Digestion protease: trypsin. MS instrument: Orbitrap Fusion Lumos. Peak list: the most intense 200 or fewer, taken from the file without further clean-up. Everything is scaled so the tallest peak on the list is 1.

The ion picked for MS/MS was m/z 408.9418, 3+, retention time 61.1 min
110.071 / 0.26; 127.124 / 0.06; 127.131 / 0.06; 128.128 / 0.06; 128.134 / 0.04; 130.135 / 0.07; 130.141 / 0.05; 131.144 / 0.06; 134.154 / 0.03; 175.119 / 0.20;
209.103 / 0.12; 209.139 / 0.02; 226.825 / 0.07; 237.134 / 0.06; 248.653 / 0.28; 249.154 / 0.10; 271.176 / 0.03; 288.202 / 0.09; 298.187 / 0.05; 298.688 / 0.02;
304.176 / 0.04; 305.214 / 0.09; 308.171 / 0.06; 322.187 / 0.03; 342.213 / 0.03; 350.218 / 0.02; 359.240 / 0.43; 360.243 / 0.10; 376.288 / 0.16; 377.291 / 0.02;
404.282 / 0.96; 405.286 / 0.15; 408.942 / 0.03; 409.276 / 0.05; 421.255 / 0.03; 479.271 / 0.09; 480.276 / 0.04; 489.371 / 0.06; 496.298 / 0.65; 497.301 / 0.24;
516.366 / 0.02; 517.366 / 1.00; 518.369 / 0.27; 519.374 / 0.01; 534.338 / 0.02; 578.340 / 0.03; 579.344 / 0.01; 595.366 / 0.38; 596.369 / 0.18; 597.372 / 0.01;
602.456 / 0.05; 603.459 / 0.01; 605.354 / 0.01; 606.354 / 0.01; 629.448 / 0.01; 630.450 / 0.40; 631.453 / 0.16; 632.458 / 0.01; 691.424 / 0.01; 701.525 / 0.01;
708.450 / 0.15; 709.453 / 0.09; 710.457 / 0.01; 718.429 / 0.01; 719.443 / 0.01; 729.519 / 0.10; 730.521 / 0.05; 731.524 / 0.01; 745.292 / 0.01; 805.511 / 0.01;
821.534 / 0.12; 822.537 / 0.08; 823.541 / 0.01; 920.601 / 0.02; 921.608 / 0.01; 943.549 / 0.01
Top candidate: (tmtpro)-VIIVHALR
Match confidence: 99%
Mods: a TMTpro tag on the N-terminus
Formula: C51[13C]7H102N14[15N]2O12
Calculated mass: 1223.8039 Da
Error: -0.2 ppm
Explained intensity: 97%
Bonds covered: 7 of 7
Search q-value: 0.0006
Precursor neutral mass: 1223.804 Da
Order not shown by the fragments: none
Peaks accounted for:
b2 517.366
b1 404.282
y4 496.298
y3 359.240
b3 630.450
y5 595.366
y4++ 248.653
b2 13C 518.369
H immonium 110.071
y4 13C 497.301
y1 175.119
y5 13C 596.369
a1 376.288
b3 13C 631.453
b1 13C 405.286
y6 708.450
y7 821.534
HA internal 209.103
y4++ 13C 249.154
b4 729.519
y3 13C 360.243
y2 288.202
intact tag 305.214
y4-NH3 479.271
y6 13C 709.453
y7 13C 822.537
reporter 130.135
reporter 131.144
reporter 127.124
a2 489.371
reporter 127.131
reporter 128.128
VHA internal 308.171
VH internal 237.134
a3 602.456
reporter 130.141
y5++ 298.187
b4 13C 730.521
reporter 128.134
y4-NH3 13C 480.276
y3-NH3 342.213
reporter 134.154
IVHA internal 421.255
p+++ 408.942
y2-NH3 271.176
HAL internal 322.187
y5-NH3 578.340
y5++ 13C 298.688
a1 13C 377.291
IVH internal 350.218
VH-CO internal 209.139
y5 13C2 597.372
b2 13C2 519.374
a4 701.525
a3 13C 603.459
y5-NH3 13C 579.344
b3 13C2 632.458
y7 13C2 823.541
b4 13C2 731.524
y6-NH3 691.424
y6 13C2 710.457